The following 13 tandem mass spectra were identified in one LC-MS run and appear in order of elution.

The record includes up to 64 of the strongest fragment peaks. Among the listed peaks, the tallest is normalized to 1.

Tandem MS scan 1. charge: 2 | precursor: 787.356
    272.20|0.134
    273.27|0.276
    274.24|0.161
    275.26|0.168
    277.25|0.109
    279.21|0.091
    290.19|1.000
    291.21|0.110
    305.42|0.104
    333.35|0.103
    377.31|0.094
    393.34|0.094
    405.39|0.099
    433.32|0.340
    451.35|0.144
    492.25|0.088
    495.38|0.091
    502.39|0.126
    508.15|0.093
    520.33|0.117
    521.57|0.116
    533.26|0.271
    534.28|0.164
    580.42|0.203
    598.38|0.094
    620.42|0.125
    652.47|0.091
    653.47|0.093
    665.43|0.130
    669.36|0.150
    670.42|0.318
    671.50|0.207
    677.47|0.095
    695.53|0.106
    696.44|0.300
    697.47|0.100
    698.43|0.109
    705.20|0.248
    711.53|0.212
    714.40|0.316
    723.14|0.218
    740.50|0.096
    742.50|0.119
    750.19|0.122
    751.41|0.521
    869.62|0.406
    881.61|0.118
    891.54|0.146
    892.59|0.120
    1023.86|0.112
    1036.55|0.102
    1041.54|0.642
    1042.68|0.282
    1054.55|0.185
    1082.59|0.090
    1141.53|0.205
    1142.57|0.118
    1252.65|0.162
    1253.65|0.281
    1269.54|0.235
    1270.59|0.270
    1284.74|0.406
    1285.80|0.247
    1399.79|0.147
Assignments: 290.19 y2+ +DR, 533.26 y4+ +QD, 705.20 y6+ +GD, 891.54 y8+ +GE, 1054.55 y9+ +Y, 1141.53 y10+ +S, 433.32 b1+ +(+304.21)-Q, 520.33 b2+ +S, 740.50 b4+ +YG, 869.62 b5+ +E, 1041.54 b7+ +GD, 1284.74 b9+ +QD, 1399.79 b10+ +D, 272.20 y2-H2O+, 502.39 b2-H2O+, 665.43 b3-H2O+, 405.39 a1+ or y3+, 1042.68 b7+ 13C, 1142.57 y10+ 13C, 1285.80 b9+ 13C
Candidate sequences:
  (+304.21)-QSYGEGDQDDR (confidence 99%)

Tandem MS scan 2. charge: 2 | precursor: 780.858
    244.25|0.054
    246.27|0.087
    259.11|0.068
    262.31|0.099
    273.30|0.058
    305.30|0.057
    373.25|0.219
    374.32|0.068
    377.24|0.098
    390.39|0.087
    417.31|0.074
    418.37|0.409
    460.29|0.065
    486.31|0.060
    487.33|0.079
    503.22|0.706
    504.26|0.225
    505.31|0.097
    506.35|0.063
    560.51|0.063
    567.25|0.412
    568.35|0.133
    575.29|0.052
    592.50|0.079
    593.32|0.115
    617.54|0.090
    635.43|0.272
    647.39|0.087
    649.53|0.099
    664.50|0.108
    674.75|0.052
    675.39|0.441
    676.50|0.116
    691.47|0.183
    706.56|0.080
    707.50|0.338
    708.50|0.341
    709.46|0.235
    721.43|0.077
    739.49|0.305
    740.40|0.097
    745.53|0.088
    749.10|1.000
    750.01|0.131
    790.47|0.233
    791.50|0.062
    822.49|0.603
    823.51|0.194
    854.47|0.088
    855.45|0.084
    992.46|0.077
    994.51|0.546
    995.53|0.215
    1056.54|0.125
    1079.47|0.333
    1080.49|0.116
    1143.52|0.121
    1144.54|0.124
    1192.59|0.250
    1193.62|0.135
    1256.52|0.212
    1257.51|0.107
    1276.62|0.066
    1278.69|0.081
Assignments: 567.25 y5+, 739.49 y7+ +GD, 854.47 y8+ +D, 1056.54 y10+ +SD, 1143.52 y11+ +S, 418.37 b1+ +(+304.21)-L, 592.50 b3+ +SS, 707.50 b4+ +D, 822.49 b5+ +D, 994.51 b7+ +GD, 305.30 y2-NH3+, 721.43 y7-H2O+, 487.33 b2-H2O+, 390.39 a1+, 568.35 y5+ 13C, 740.40 y7+ 13C, 823.51 b5+ 13C, 995.53 b7+ 13C
Candidate sequences:
  (+304.21)-LSSDDGDSSAM(+15.99)R (confidence 99%)

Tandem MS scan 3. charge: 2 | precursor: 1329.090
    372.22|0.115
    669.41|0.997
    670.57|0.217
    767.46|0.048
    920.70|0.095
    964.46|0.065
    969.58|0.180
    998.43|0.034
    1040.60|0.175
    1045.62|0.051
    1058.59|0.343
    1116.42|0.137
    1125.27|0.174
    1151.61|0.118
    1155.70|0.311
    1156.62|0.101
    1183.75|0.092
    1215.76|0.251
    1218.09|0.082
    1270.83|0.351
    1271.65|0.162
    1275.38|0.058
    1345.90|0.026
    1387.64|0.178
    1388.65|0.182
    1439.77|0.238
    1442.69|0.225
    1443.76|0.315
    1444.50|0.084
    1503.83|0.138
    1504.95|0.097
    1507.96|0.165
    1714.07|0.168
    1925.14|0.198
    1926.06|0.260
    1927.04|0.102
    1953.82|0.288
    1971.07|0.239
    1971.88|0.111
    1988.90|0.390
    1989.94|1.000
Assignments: 669.41 y6+, 1045.62 y9+ +M(+15.99)ND, 1116.42 y10+ +A, 1215.76 y11+ +V, 1387.64 y13+ +GD, 1040.60 b6+, 1155.70 b7+ +D, 1270.83 b8+ +D, 1442.69 b10+ +GD, 1988.90 b15+, 767.46 y7-NH3+, 670.57 y6+ 13C, 1156.62 b7+ 13C, 1271.65 b8+ 13C, 1388.65 y13+ 13C
Candidate sequences:
  (+304.21)-SSRFEEDDGDVAM(+15.99)NDPQDGPR (confidence 90%)

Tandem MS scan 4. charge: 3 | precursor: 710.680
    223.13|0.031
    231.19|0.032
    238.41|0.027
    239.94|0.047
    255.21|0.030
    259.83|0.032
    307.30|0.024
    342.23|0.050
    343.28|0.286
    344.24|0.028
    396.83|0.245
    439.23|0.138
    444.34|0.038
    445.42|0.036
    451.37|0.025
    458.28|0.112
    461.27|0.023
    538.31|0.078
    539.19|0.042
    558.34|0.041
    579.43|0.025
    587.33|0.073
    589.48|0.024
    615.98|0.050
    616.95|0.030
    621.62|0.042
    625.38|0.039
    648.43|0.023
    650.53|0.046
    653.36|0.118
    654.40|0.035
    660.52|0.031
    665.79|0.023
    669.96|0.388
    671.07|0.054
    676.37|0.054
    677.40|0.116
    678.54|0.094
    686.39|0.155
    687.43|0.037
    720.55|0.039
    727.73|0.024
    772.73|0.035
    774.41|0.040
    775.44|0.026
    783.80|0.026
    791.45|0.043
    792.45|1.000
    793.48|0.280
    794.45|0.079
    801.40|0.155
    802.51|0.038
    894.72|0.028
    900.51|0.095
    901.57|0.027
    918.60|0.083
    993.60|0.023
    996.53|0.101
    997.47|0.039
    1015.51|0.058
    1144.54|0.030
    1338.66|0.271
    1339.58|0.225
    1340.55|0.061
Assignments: 343.28 y3+ +APR, 458.28 y4+ +D, 587.33 y5+ +E, 686.39 y6+ +V, 801.40 y7+ +D, 900.51 y8+ +V, 1015.51 y9+ +D, 1144.54 y10+ +E, 1338.66 y12+ +PP, 669.96 y12++, 461.27 b1+ +(+304.21)-R, 231.19 b1++, 677.40 b3+ +TD, 792.45 b4+ +D, 396.83 b4++, 558.34 b7++ +PPE, 615.98 b8++ +D, 255.21 y2-NH3+, 774.41 b4-H2O+, 687.43 y6+ 13C, 793.48 b4+ 13C, 802.51 y7+ 13C, 901.57 y8+ 13C, 1339.58 y12+ 13C
Candidate sequences:
  (+304.21)-RTDDPPEDVDVEDAPR (confidence 99%)

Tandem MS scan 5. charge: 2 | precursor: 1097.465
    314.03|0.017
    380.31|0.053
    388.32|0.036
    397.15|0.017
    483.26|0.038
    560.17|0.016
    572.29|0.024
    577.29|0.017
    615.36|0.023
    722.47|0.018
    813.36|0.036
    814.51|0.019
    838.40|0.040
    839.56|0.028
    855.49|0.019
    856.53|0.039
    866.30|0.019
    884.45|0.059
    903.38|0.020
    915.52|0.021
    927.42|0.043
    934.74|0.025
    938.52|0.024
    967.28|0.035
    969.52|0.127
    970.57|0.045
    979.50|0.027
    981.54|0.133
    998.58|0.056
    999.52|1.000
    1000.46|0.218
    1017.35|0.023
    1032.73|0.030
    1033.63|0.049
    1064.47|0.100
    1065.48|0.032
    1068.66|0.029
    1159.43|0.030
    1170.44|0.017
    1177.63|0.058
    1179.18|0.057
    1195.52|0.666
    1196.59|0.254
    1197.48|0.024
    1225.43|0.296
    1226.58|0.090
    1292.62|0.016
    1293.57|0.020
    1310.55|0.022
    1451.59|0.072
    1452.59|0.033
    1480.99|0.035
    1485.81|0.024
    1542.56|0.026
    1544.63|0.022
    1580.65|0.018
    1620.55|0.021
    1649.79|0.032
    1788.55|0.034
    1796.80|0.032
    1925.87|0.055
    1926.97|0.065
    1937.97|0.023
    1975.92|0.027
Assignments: 969.52 y8+, 1195.52 y10+ +PE, 1310.55 y11+ +D, 1788.55 y15+, 813.36 b4+, 884.45 b5+ +A, 999.52 b6+ +D, 1225.43 b8+ +PE, 1451.59 b10+ +PE, 1580.65 b11+ +E, 1796.80 b13+ +SE, 1925.87 b14+ +E, 380.31 y3-H2O+, 1177.63 y10-H2O+, 1292.62 y11-H2O+, 981.54 b6-H2O+, 1649.79 b12-H2O+, 856.53 a5+, 1068.66 a7+, 814.51 b4+ 13C, 970.57 y8+ 13C, 1000.46 b6+ 13C, 1196.59 y10+ 13C, 1226.58 b8+ 13C, 1452.59 b10+ 13C, 1926.97 b14+ 13C
Candidate sequences:
  (+304.21)-TSC(+57.02)C(+57.02)ADPEPEESEEHL (confidence 99%)

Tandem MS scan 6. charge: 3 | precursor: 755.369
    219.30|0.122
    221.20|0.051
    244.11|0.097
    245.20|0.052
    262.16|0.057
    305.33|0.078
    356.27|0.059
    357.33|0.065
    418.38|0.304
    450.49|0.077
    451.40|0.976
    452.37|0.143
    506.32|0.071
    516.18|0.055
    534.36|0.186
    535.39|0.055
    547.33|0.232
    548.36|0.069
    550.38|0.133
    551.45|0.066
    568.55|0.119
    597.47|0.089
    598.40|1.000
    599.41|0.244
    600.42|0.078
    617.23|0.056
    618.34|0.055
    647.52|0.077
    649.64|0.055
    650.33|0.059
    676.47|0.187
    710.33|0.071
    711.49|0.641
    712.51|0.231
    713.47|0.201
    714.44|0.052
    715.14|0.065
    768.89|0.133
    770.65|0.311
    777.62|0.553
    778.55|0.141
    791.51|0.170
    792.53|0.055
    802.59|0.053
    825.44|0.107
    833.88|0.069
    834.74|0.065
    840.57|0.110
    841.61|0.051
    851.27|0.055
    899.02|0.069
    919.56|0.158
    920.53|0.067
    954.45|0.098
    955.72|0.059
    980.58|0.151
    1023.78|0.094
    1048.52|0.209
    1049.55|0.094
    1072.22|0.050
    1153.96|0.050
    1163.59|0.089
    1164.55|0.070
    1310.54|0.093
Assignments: 451.40 y1+ +K(+304.21), 598.40 y2+ +M(+15.99), 711.49 y3+ +L, 356.27 y3++, 840.57 y4+ +E, 954.45 y5+ +N, 418.38 b1+ +(+304.21)-L, 547.33 b2+ +E, 676.47 b3+ +E, 791.51 b4+ +D, 919.56 b5+ +Q, 1048.52 b6+ +E, 1163.59 b7+ +D, 1310.54 b8+ +M(+15.99), 777.62 b10++ +NE, 833.88 b11++ +L, 452.37 y1+ 13C, 548.36 b2+ 13C, 599.41 y2+ 13C, 712.51 y3+ 13C, 792.53 b4+ 13C, 841.61 y4+ 13C, 920.53 b5+ 13C, 1049.55 b6+ 13C, 1164.55 b7+ 13C
Candidate sequences:
  (+304.21)-LEEDQEDM(+15.99)NELM(+15.99)K(+304.21) (confidence 99%)

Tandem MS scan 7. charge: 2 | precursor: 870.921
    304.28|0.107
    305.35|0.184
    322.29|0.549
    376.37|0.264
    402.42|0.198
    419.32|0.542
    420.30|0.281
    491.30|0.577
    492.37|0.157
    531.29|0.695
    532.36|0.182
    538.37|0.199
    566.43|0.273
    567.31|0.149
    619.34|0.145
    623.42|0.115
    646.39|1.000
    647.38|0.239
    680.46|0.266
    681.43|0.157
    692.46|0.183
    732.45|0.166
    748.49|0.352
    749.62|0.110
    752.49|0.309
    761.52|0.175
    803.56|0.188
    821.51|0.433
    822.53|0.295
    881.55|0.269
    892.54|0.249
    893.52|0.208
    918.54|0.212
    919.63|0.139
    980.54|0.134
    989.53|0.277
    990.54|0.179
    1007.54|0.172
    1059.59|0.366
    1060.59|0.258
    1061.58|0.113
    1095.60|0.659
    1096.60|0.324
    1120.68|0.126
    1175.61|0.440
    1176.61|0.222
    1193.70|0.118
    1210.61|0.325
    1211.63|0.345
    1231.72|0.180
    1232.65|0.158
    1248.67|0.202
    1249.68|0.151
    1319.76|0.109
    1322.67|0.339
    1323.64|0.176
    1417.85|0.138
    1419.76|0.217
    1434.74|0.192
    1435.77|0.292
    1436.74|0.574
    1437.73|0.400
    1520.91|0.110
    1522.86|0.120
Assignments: 402.42 y3+ +NLR, 531.29 y4+ +E, 646.39 y5+ +D, 761.52 y6+ +D, 989.53 y8+ +EV, 1175.61 y10+ +GE, 1322.67 y11+ +F, 419.32 b1+ +(+304.21)-N, 566.43 b2+ +F, 623.42 b3+ +G, 752.49 b4+ +E, 881.55 b5+ +E, 980.54 b6+ +V, 1095.60 b7+ +D, 1210.61 b8+ +D, 1193.70 b8-NH3+, 1435.77 b10-H2O+, 538.37 a2+, 532.36 y4+ 13C, 647.38 y5+ 13C, 990.54 y8+ 13C, 1096.60 b7+ 13C, 1176.61 y10+ 13C, 1323.64 y11+ 13C
Candidate sequences:
  (+304.21)-NFGEEVDDENLR (confidence 99%)

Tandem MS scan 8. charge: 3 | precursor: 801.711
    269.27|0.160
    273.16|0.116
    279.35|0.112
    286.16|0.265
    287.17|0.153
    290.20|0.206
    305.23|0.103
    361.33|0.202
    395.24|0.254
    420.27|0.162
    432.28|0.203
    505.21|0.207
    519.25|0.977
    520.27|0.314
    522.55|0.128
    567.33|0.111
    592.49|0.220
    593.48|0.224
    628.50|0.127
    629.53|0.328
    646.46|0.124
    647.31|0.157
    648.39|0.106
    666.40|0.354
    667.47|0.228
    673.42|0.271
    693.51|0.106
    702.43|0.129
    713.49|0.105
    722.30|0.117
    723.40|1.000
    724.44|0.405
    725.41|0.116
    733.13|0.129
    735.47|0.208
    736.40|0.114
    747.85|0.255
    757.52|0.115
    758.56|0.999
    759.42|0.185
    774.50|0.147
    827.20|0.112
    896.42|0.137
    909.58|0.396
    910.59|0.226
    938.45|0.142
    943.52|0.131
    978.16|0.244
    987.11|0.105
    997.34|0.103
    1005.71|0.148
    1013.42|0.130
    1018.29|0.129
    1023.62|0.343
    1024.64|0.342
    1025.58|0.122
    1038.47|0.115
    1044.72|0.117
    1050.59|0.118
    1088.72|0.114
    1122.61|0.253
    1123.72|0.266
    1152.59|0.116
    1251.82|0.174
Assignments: 290.20 y2+ +DR, 361.33 y3+ +A, 432.28 y4+ +A, 519.25 y5+ +S, 666.40 y6+ +F, 723.40 y7+ +G, 909.58 y9+ +DA, 1038.47 y10+ +E, 1152.59 y11+ +N, 592.49 b3+ +(+304.21)-SLS, 693.51 b4+ +T, 1023.62 b8+, 1122.61 b9+ +V, 1251.82 b10+ +E, 747.85 b12++ +NE, 273.16 y2-NH3+, 520.27 y5+ 13C, 724.44 y7+ 13C, 910.59 y9+ 13C
Candidate sequences:
  (+304.21)-SLSTGGSEVENEDAGFSAADR (confidence 99%)

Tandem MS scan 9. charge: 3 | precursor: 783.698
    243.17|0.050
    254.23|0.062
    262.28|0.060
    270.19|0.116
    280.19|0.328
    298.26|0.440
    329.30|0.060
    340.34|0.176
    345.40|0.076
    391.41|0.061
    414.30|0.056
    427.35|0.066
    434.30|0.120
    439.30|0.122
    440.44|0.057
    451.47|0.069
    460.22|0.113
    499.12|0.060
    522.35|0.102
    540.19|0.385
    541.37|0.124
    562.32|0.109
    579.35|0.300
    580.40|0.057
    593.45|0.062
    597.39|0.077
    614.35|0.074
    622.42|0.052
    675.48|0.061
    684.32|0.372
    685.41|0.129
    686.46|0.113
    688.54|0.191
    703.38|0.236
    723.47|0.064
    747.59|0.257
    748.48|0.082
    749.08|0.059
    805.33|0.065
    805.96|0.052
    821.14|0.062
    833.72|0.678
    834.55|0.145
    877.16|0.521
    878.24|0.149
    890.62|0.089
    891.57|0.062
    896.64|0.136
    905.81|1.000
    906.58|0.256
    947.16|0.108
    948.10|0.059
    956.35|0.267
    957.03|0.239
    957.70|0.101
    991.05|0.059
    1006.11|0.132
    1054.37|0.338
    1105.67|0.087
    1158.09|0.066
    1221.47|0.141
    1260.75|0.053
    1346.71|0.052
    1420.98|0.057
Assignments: 622.42 y5+, 747.59 y14++, 833.72 y16++ +GD, 877.16 y17++ +S, 905.81 y18++ +G, 956.35 y19++ +T, 1054.37 y21++ +PV, 703.38 y21+++, 243.17 b2+ +(+42.01)-AE, 340.34 b3+ +P, 439.30 b4+ +V, 540.19 b5+ +T, 597.39 b6+ +G, 684.32 b7+ +S, 460.22 y3-H2O+, 896.64 y18-H2O++, 947.16 y19-H2O++, 522.35 b5-H2O+, 723.47 b8-H2O+, 541.37 b5+ 13C, 685.41 b7+ 13C
Candidate sequences:
  (+42.01)-AEPVTGSGDPAFSPVASDSGM(+15.99)RR (confidence 90%)

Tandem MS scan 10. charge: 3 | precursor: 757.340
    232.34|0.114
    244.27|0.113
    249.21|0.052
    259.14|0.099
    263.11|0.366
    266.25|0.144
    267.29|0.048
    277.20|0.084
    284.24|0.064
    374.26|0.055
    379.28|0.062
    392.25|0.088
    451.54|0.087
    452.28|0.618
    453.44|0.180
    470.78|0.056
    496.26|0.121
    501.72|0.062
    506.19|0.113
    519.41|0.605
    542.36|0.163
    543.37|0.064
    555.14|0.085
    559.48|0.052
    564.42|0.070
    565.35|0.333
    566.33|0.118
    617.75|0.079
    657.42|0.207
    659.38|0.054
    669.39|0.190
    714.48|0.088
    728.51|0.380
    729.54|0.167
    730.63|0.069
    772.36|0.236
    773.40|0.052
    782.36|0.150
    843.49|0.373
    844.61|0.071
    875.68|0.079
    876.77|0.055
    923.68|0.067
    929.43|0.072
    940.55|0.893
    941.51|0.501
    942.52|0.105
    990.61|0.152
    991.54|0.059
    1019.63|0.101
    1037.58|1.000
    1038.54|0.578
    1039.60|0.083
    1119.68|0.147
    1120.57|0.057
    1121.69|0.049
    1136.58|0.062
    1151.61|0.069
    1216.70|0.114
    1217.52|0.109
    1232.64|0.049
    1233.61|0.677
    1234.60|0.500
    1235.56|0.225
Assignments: 232.34 y2+ +GR, 379.28 y3+ +F, 542.36 y4+ +Y, 657.42 y5+ +D, 772.36 y6+ +D, 940.55 y8+ +PA, 470.78 y8++, 1037.58 y9+ +P, 519.41 y9++, 1151.61 y10+ +N, 452.28 b1+ +(+304.21)-M(+15.99), 565.35 b2+ +L, 728.51 b3+ +Y, 990.61 b5+ +DM(+15.99), 1119.68 b6+ +E, 1233.61 b7+ +N, 1216.70 b7-NH3+, 714.48 y12++ or b9++, 843.49 y7+ or b4+, 453.44 b1+ 13C, 543.37 y4+ 13C, 566.33 b2+ 13C, 729.54 b3+ 13C, 773.40 y6+ 13C, 941.51 y8+ 13C, 991.54 b5+ 13C, 1038.54 y9+ 13C, 1120.57 b6+ 13C, 1217.52 b7-NH3+ 13C, 1234.60 b7+ 13C
Candidate sequences:
  (+304.21)-M(+15.99)LYDM(+15.99)ENPPADDYFGR (confidence 99%)

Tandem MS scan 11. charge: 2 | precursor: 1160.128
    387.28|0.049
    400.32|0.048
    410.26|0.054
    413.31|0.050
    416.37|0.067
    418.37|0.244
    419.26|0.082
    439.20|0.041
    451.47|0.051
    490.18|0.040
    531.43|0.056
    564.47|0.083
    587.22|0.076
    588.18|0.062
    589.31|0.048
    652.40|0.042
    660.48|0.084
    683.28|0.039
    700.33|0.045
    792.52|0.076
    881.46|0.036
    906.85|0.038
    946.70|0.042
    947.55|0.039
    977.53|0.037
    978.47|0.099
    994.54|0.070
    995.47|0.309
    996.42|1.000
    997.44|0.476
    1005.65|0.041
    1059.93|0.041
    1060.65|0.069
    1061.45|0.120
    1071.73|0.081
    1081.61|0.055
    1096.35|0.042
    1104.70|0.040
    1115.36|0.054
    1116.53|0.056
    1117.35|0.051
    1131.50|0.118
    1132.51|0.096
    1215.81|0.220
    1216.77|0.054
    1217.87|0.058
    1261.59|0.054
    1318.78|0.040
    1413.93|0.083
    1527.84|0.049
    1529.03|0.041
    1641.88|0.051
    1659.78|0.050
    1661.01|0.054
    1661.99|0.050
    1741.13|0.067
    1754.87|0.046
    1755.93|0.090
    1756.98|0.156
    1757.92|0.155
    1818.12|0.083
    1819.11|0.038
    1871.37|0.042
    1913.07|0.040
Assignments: 451.47 y1+ +K(+304.21), 792.52 y4+ +PDE, 1005.65 y6+ +VN, 1104.70 y7+ +V, 1318.78 y9+ +VD, 1659.78 y12+ +PED, 418.37 b1+ +(+304.21)-L, 531.43 b2+ +L, 660.48 b3+ +E, 1215.81 b8+, 1413.93 b10+ +VV, 1527.84 b11+ +N, 1641.88 y12-H2O+, 419.26 b1+ 13C, 1216.77 b8+ 13C, 1529.03 b11+ 13C
Candidate sequences:
  (+304.21)-LLEPEDVDVVNPDEK(+304.21) (confidence 90%)

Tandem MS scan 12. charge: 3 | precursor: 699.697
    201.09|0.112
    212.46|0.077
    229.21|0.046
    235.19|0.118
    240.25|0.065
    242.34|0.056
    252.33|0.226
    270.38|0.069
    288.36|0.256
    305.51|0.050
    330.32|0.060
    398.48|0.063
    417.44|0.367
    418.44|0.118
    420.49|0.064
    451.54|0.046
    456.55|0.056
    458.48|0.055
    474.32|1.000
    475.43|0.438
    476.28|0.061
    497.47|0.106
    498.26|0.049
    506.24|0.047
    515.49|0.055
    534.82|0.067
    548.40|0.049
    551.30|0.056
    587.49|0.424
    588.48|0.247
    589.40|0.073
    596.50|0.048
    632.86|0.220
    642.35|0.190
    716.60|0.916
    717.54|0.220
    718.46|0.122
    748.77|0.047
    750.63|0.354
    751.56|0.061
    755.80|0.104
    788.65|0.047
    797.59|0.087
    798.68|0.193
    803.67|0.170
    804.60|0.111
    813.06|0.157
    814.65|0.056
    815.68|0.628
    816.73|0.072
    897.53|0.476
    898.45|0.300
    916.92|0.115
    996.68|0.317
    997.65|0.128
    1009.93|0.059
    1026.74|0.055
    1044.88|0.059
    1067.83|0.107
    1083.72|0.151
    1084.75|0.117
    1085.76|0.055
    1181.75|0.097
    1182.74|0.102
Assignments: 288.36 y2+ +LR, 417.44 y3+ +E, 474.32 y4+ +G, 587.49 y5+ +L, 716.60 y6+ +E, 815.68 y7+ +V, 1044.88 y9+ +QT, 420.49 b1+ +(+304.21)-D, 548.40 b2+ +Q, 750.63 b4+ +SD, 897.53 b5+ +F, 996.68 b6+ +V, 1181.75 b8+ +GQ, 270.38 y2-H2O+, 797.59 y7-H2O+, 798.68 y7-NH3+, 1026.74 y9-H2O+, 1083.72 y10-H2O+, 803.67 b12-H2O++, 418.44 y3+ 13C, 475.43 y4+ 13C, 717.54 y6+ 13C, 751.56 b4+ 13C, 816.73 y7+ 13C, 898.45 b5+ 13C, 997.65 b6+ 13C, 1084.75 y10-H2O+ 13C
Candidate sequences:
  (+304.21)-DQSDFVGQTVELGELR (confidence 99%)

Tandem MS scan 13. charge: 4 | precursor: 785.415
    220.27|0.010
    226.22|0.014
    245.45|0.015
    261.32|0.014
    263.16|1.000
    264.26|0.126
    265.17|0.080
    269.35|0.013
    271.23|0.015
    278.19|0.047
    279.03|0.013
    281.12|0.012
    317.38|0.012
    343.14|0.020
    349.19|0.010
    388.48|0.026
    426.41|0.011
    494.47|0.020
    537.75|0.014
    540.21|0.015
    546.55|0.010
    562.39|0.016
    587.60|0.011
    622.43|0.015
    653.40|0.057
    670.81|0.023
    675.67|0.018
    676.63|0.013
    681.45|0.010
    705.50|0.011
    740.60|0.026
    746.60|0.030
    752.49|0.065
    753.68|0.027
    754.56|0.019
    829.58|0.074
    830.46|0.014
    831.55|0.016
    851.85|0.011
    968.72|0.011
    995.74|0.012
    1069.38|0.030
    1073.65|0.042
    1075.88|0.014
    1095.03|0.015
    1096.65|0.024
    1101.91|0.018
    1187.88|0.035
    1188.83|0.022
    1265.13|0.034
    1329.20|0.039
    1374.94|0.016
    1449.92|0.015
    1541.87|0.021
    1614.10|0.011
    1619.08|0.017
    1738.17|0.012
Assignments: 263.16 y2+ +PM(+15.99), 653.40 y5+ +LNY, 752.49 y6+ +V, 829.58 b4+, 1073.65 b6+ +PM(+15.99), 1541.87 b10+, 753.68 y6+ 13C, 830.46 b4+ 13C
Candidate sequences:
  (+304.21)-FFDDPM(+15.99)LLELAK(+304.21)QDVVLNYPM(+15.99) (confidence 90%)

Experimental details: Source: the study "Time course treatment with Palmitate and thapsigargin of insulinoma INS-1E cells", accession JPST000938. The sample was sourced from Rattus rattus. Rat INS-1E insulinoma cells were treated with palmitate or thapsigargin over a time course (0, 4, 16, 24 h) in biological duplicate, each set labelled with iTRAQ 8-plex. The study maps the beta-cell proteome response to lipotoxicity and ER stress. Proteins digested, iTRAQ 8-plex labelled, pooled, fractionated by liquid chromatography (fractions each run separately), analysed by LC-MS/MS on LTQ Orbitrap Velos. Conditions of this sample: material: INS-1E insulinoma cells; strain: INS-1E. Digest: trypsin. Instrument: LTQ Orbitrap Velos (fragmentation by CID). Fragments were measured at unit resolution, so match them within 0.5 m/z.